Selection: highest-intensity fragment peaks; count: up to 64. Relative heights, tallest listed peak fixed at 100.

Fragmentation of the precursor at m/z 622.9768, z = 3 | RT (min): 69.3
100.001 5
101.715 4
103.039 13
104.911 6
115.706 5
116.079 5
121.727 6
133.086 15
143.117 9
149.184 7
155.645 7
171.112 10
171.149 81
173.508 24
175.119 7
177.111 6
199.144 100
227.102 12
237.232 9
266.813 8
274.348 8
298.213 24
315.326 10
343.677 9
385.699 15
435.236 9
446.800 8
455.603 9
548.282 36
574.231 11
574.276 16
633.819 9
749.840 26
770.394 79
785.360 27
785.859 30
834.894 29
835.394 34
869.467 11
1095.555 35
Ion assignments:
b2	199.144
a2	171.149
y6	770.394
y9++	548.282
y9	1095.555
y15++ iso1	835.394
y14++ iso1	785.859
y15++	834.894
y14++	785.360
y13++	749.840
b3	298.213
y4	574.276
y6++	385.699
internal-PE	227.102
y7	869.467
internal-VA	171.112
y11++	633.819
y7++	435.236
internal-VA-CO	143.117
y1	175.119
Peptide matches:
#1 VVVACEGNPEVPVHFDR (99%)
Chemical formula: C82H127N23O25S
Calculated monoisotopic mass: 1865.9094 Da
Error: -0.5 ppm
Protein match: Ribonuclease 4 (RNASE4, W0UVF5)
Species: Equus caballus
Neutral mass: 1865.909 Da
Residues the ladder does not order: C5-E6, G7-N8, P9-E10, P12-V13, H14-D16

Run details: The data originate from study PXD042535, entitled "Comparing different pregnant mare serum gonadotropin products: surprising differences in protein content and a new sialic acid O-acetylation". The sample analysed here came from Equus caballus. The sample: material: pregnant mare serum gonadotropin product; product: company C. Enzyme used for proteolysis: trypsin. Data were collected on Q Exactive.